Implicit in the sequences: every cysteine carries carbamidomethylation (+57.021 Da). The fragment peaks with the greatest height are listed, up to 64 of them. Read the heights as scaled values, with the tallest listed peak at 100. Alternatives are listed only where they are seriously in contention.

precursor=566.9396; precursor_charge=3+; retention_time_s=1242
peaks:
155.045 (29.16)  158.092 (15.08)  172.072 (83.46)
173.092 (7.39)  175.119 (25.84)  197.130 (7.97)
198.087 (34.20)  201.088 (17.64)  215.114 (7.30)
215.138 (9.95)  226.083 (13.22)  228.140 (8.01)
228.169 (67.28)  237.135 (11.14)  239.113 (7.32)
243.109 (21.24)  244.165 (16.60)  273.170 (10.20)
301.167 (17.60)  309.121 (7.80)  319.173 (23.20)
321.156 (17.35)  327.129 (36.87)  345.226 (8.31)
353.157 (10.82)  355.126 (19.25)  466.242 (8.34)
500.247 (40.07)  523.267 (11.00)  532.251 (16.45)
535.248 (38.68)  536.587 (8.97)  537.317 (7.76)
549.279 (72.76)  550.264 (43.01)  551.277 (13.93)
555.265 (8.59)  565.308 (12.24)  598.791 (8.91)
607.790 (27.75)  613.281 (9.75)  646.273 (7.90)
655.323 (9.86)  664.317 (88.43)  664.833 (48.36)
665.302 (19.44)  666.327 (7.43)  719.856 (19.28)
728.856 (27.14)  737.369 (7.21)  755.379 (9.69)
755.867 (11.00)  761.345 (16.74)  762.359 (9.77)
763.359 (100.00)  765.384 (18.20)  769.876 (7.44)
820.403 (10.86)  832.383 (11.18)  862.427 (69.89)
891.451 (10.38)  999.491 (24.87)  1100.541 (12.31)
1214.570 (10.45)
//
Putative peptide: GNAELNTHVVESESGR - almost certain, 99%
Molecular formula: C68H111N23O28; Theoretical neutral mass: 1697.7969 Da; Mass error: +0.0 ppm; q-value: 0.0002
Fragment matches: 175.119 y1; 319.173 y3; 535.248 y5; 763.359 y7; 862.427 y8; 999.491 y9; 500.247 y9++; 1100.541 y10; 1214.570 y11; 607.790 y11++; 728.856 y13++; 172.072 b2; 243.109 b3; 158.092 y1-NH3; 598.791 y11-H2O++; 655.323 y12-H2O++; 719.856 y13-H2O++; 755.867 y14-NH3++; 155.045 b2-NH3; 226.083 b3-NH3; 355.126 b4-NH3; 215.114 a3; 173.092 int AE-CO; 201.088 int AE; 237.135 int HV; 239.113 int TH; 353.157 int NTH; 466.242 int LNTH

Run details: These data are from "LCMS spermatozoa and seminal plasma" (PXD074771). The sample was sourced from Equus caballus. Ejaculates separated into seminal plasma and sperm pellet; proteins digested and analysed by Vanquish nanoLC with Orbitrap Exploris 240 in DDA mode; Sequest HT search against horse UniProt proteome, 1% FDR. Sample details: material: spermatozoa (semen pellet). The peptides come from proteins digested with trypsin. Fragmented by HCD.